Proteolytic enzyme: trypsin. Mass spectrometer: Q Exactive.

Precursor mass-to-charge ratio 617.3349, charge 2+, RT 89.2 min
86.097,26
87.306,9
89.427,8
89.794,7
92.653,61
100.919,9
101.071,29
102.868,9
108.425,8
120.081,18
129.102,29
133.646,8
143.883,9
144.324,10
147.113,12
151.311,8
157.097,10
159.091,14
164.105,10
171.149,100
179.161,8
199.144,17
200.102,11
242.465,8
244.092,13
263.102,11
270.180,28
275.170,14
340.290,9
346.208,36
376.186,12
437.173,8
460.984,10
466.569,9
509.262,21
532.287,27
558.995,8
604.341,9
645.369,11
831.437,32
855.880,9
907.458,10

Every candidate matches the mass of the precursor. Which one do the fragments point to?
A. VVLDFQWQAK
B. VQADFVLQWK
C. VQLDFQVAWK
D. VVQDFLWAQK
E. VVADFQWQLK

D. The b and y ion matches total 4 for A, 1 for B, 1 for C, 7 for D and 4 for E.

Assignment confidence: 0.99
Assigned peaks:
86.10,imm(L/I)
101.07,imm(Q)
120.08,imm(F)
129.10,y1-H2O
147.11,y1
159.09,imm(W)
171.15,a2
199.14,b2
200.10,int AQ
244.09,int QD
263.10,int DF
275.17,y2
346.21,y3
376.19,int DFL
509.26,y8-H2O++
532.29,y4
645.37,y5
907.46,y7